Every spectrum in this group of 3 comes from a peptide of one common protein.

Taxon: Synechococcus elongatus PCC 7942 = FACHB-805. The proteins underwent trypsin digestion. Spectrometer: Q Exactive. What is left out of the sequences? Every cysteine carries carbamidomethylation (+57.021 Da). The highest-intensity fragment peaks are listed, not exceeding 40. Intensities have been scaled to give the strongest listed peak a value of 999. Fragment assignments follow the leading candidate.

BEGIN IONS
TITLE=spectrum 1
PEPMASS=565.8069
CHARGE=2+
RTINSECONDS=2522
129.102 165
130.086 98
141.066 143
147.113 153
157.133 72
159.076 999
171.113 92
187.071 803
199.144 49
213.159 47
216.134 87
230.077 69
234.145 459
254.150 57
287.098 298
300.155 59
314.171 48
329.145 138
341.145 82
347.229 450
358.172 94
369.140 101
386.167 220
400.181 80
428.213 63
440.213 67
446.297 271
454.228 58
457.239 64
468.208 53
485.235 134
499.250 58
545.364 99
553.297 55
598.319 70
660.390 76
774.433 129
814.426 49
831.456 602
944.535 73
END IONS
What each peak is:
* 129.10 = y1-H2O
* 130.09 = y1-NH3
* 147.11 = y1
* 159.08 = a2
* 171.11 = int(LG)
* 187.07 = b2
* 199.14 = int(VV)
* 213.16 = int(VL)
* 216.13 = y2-H2O
* 230.08 = int(ND)
* 234.15 = y2
* 287.10 = int(GND)
* 300.16 = b3
* 314.17 = int(DVV)
* 329.15 = int(NDV)
* 347.23 = y3
* 386.17 = int(GNDV)
* 400.18 = int(LGND)
* 428.21 = int(NDVV)
* 446.30 = y4
* 545.36 = y5
* 660.39 = y6
* 774.43 = y7
* 814.43 = y8-NH3
* 831.46 = y8
* 944.54 = y9
Candidate sequences:
* DALGNDVVLSK: 99%

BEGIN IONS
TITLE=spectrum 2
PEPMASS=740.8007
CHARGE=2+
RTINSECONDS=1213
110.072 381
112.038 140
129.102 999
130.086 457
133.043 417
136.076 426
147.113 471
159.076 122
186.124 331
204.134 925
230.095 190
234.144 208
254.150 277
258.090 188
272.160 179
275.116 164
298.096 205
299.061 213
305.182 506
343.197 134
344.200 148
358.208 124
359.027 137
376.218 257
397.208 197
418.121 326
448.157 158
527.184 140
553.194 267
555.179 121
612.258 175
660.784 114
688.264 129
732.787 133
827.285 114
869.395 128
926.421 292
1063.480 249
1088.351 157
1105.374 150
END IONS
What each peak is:
* 110.07 = immonium H
* 129.10 = y1-H2O
* 130.09 = y1-NH3
* 133.04 = a1
* 136.08 = immonium Y
* 147.11 = y1
* 159.08 = int(TG)
* 186.12 = y2-H2O
* 204.13 = y2
* 230.10 = a2
* 258.09 = b2
* 298.10 = int(CH)
* 305.18 = y3
* 358.21 = y4-H2O
* 376.22 = y4
* 418.12 = b3
* 527.18 = a4
* 553.19 = b9++
* 555.18 = b4
* 612.26 = y11++
* 660.78 = y12++
* 827.29 = b7
* 869.40 = y8
* 926.42 = y9
* 1063.48 = y10
* 1088.35 = b9-NH3
* 1105.37 = b9
Candidate sequences:
* CPCHGSQYDATGK: 99%

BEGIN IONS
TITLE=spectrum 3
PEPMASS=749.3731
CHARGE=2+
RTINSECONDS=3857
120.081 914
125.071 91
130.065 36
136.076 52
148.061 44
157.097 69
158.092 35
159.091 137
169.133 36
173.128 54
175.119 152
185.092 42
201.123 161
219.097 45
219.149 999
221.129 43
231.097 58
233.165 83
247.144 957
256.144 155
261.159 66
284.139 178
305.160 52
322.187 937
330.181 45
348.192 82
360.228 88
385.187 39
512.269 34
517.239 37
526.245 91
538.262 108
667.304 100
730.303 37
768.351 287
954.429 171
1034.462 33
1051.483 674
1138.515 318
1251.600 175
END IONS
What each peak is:
* 120.08 = immonium F
* 157.10 = int(SP-CO)
* 158.09 = y1-NH3
* 159.09 = immonium W
* 173.13 = int(LS-CO)
* 175.12 = y1
* 185.09 = int(SP)
* 201.12 = int(LS)
* 219.15 = a2
* 231.10 = int(TE)
* 233.17 = int(FL-CO)
* 247.14 = b2
* 256.14 = int(PW-CO)
* 261.16 = int(FL)
* 284.14 = int(PW)
* 305.16 = y2-NH3
* 322.19 = y2
* 330.18 = int(FLS-H2O)
* 348.19 = int(FLS)
* 360.23 = b3
* 385.19 = int(PWT)
* 517.24 = y8-H2O++
* 526.25 = y8++
* 538.26 = y4
* 667.30 = y5
* 730.30 = int(PWTETD)
* 768.35 = y6
* 954.43 = y7
* 1034.46 = y8-NH3
* 1051.48 = y8
* 1138.52 = y9
* 1251.60 = y10
Candidate sequences:
* VFLSPWTETDFR: 99%

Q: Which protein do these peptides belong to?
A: Cytochrome b6-f complex iron-sulfur subunit (petC, Q31NV7).

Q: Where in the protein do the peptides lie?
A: DALGNDVVLSK (58-68), CPCHGSQYDATGK (126-138), VFLSPWTETDFR (160-171).

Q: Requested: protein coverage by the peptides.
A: 36 of 179 residues (20%).